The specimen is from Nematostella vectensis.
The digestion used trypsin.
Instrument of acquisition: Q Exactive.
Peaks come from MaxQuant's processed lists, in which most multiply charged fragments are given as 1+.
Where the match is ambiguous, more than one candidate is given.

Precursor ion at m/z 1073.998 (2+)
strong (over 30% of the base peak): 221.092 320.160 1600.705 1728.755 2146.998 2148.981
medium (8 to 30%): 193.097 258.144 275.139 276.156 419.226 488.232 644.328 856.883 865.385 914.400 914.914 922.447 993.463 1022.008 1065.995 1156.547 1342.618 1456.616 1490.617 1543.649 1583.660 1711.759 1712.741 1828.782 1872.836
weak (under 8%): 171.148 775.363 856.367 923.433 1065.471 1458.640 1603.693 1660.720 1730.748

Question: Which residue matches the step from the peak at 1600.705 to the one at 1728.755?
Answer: The gap amounts to 128.050; the matching residue is glutamine (Q) at residue mass 128.059.

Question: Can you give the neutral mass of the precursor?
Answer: A neutral mass of 2145.981 Da follows from (m/z − 1.00728) × 2.

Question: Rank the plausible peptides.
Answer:
  GYVVQGSNGEYAFMRPDEK: very high

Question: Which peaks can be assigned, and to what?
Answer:
2147.00  precursor
320.16  b3
1600.71  y14
221.09  b2
1728.76  y15
1156.55  y9
193.10  a2
488.23  y4
276.16  y2
419.23  b4
993.46  y8
258.14  y2-H2O
922.45  y7
1583.66  y14-NH3
644.33  y5
1342.62  y11
1711.76  y15-NH3
856.37  y15-NH3 2+
775.36  y6
1065.47  precursor-NH3 2+